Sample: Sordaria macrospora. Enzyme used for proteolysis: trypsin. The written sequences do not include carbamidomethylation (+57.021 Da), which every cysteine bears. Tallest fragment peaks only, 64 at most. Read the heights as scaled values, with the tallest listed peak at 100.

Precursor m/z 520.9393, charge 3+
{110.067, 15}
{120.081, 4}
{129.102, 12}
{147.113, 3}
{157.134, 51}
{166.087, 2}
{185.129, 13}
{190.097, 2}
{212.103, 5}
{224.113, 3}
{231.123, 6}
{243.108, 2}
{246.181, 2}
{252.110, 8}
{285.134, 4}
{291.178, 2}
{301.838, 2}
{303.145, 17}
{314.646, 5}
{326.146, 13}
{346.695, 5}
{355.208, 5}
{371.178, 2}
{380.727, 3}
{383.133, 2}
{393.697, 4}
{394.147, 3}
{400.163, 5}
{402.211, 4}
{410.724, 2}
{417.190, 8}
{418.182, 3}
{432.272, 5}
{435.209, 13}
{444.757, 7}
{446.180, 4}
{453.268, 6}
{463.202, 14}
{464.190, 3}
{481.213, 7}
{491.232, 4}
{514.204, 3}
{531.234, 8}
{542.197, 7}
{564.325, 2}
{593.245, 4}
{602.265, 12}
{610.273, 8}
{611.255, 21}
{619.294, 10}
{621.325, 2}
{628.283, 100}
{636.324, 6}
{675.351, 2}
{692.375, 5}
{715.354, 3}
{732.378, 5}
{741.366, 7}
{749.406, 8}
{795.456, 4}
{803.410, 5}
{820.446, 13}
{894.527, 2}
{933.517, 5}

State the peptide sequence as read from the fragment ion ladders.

In neutral form, the 3+ precursor at m/z 520.9393 has a mass of 1559.796 Da.

From the C-terminus, the y series, with water plus one proton (19.018) as its origin:
y1 166.087: +147.069 = F
y2 303.145: +137.058 = H
y3 417.190: +114.045 = N
y4 531.234: +114.044 = N
y5 628.283: +97.049 = P
y6 741.366: +113.083 = L/I
Subtracting the last y ion from MH+: 819.44 = a gap, not read here

b series, N-terminal residue first, counted from a proton (1.007):
b2 185.129: +184.122 = a gap that could be A + L/I
b? 564.325: +379.196 = a gap, not read here
b? 692.375: +128.050 = Q
b? 820.446: +128.071 = Q
b? 933.517: +113.071 = L/I

These steps get as far as [184.122 Da][379.196 Da]QQLPNNHF, leaving the gaps open. Mass does not tell L from I, so L stands for either.

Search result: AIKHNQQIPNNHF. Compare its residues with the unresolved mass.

- AI: calculated 184.121, observed 184.122
- KHN: calculated 379.197, observed 379.196
Calculated mass 1559.796 Da; observed 1559.796 Da.

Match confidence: confident, 99%
Peak annotations: y1 166.09 | y2 303.15 | y3 417.19 | y4 531.23 | y5 628.28 | y5²⁺ 314.65 | y6 741.37 | y7²⁺ 435.21 | b2 185.13 | b5 564.33 | b6 692.38 | b6²⁺ 346.70 | b7 820.45 | b7²⁺ 410.72 | b8 933.52 | y2-H2O 285.13 | y3-NH3 400.16 | y4-NH3 514.20 | y5-NH3 611.26 | b4-H2O 432.27 | b6-NH3 675.35 | b7-NH3 803.41 | b7-NH3²⁺ 402.21 | b11-NH3²⁺ 621.33 | a2 157.13 | int PN 212.10 | int HN-CO 224.11 | int NQ 243.11 | int HN 252.11 | int PNN 326.15 | int PNNH 463.20 | imm(F) 120.08